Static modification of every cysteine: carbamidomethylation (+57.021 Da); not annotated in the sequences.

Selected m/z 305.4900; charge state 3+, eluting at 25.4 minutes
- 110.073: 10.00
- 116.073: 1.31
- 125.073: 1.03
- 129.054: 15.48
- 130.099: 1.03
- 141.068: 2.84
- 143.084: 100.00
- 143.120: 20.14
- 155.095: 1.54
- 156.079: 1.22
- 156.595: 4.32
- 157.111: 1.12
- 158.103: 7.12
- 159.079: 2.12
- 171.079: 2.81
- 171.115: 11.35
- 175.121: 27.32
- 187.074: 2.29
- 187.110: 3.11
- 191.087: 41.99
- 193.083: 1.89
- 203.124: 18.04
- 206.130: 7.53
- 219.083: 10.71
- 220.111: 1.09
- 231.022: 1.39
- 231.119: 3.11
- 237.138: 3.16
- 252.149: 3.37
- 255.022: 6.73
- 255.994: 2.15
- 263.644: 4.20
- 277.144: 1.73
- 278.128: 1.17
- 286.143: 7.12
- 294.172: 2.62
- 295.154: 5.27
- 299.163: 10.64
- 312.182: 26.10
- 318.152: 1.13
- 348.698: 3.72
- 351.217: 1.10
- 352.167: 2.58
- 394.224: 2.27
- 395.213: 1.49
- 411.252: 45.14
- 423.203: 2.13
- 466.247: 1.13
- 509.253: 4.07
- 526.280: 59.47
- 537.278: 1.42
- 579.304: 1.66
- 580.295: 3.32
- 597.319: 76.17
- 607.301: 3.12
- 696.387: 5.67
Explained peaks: 597.319 y5+, 526.280 y4+, 411.252 y3+, 191.087 a2+, 175.121 y1+, 312.182 y2+, 143.120 int(VA-CO), 203.124 int(MV-CO), 171.115 int(VA), 219.083 b2+, 299.163 y5++, 110.073 Imm-H, 206.130 y3++, 286.143 int(VAD), 696.387 y6+, 295.154 y2-NH3+, 156.595 y2++, 263.644 y4++, 509.253 y4-NH3+, 348.698 y6++, 580.295 y5-NH3+, 237.138 int(VH), 231.119 int(MV), 294.172 y2-H2O+, 352.167 int(DVH), 187.074 int(AD), 394.224 y3-NH3+, 423.203 int(ADVH), 159.079 int(AD-CO), 579.304 y5-H2O+, 318.152 b3+, 157.111 y1-H2O+
Putative peptide: SMVADVHR
How sure: confident, 99%
Molecular formula: C37H63N13O12S
Calculated monoisotopic mass: 913.4440 Da
Matched intensity: 72%
Bond coverage: 6 of 7
Neutral mass: 913.448 Da

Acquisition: Sample source (organism): Homo sapiens. The experiment used HCD for fragmentation.